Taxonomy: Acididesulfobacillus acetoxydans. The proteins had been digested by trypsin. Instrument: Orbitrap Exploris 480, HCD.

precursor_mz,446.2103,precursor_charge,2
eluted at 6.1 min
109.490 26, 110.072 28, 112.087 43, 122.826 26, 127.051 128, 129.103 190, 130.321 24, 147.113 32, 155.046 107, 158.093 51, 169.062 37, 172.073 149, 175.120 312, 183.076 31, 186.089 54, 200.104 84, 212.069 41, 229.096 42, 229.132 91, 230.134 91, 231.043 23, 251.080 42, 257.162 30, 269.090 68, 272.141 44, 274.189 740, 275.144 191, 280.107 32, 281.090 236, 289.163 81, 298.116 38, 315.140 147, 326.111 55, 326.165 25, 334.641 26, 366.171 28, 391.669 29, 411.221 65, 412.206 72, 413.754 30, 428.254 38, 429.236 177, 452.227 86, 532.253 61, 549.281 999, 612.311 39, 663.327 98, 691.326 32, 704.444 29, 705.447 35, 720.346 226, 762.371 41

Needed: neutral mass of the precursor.
890.406 Da, the result of (m/z minus 1.00728) times 2.

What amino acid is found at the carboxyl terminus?
The residue is arginine (R).

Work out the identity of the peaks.
  549.281 y4
  175.120 y1
  720.346 y6
  275.144 y4(2+)
  172.073 b2
  155.046 b2-17
  663.327 y5
  452.227 y3
  289.163 y2
  532.253 y4-17
  326.111 b4-17
  158.093 y1-17
  112.087 imm. R-17
  229.096 b3
  212.069 b3-17

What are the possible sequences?
* GNGNPYNR (0.99)

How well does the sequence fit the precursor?
theoretical_mz=446.2070; error=+7.4 ppm.

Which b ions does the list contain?
b2 and b3.